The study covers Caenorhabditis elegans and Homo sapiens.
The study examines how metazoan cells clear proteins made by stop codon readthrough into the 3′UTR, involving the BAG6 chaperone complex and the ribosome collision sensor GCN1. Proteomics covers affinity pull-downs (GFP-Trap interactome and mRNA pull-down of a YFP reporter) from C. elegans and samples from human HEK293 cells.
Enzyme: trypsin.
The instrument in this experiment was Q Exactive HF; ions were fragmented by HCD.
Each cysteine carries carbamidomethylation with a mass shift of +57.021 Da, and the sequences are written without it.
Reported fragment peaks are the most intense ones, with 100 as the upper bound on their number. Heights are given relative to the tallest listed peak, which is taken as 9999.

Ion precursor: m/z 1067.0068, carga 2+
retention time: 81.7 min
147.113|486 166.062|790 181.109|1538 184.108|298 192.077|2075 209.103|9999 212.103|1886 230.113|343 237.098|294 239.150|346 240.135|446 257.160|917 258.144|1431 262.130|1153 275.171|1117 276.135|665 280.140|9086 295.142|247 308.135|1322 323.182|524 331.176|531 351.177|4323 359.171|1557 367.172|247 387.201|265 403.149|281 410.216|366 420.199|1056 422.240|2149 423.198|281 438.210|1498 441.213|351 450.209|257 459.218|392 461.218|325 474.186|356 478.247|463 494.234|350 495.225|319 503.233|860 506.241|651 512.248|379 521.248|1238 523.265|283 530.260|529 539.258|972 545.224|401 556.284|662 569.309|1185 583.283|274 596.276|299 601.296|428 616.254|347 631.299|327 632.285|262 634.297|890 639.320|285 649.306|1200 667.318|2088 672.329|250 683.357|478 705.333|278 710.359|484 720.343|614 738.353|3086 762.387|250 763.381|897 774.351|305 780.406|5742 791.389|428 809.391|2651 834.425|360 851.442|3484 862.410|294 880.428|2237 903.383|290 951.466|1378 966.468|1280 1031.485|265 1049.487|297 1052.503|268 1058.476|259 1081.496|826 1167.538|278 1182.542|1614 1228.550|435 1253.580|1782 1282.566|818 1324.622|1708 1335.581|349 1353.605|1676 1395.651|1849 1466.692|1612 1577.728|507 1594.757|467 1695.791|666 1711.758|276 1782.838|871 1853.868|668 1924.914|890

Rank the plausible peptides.
AHAASTQAAAATDDAPNFFQK
Reliability: high
Also possible: n/a

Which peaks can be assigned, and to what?
147.113,y1
181.109,a2
184.108,internal PN-CO
209.103,b2
212.103,internal PN
230.113,internal TQ
257.160,y2-H2O
258.144,y2-NH3
262.130,b3-H2O
275.171,y2
276.135,internal FQ
280.140,b3
295.142,internal FF
323.182,a4
351.177,b4
359.171,internal PNF
367.172,internal HAAS
403.149,internal ATDD
410.216,a5
420.199,b5-H2O
422.240,y3
438.210,b5
506.241,internal PNFF
521.248,b6-H2O
539.258,b6
569.309,y4
634.297,internal PNFFQ
639.320,a7
649.306,b7-H2O
667.318,b7
683.357,y5
710.359,a8
720.343,b8-H2O
738.353,b8
763.381,y6-NH3
780.406,y6
809.391,b9
851.442,y7
862.410,b10-H2O
880.428,b10
951.466,b11
966.468,y8
1031.485,y20^2
1081.496,y9
1167.538,b13
1182.542,y10
1253.580,y11
1282.566,b14
1324.622,y12
1335.581,b15-H2O
1353.605,b15
1395.651,y13
1466.692,y14
1577.728,y15-NH3
1594.757,y15
1695.791,y16
1711.758,b18
1782.838,y17
1853.868,y18
1924.914,y19

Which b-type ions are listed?
b2, b3, b4, b5, b6, b7, b8, b9, b10, b11, b13, b14, b15 and b18.

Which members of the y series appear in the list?
y1, y2, y3, y4, y5, y6, y7, y8, y9, y10, y11, y12, y13, y14, y15, y16, y17, y18, y19 and y20.

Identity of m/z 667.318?
The peak at m/z 667.318 comes from b7, that is, the first 7 residues (AHAASTQ), charge 1+.

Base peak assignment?
The annotation at m/z 209.103 is b2, which stands for the first 2 residues (AH), charge 1+.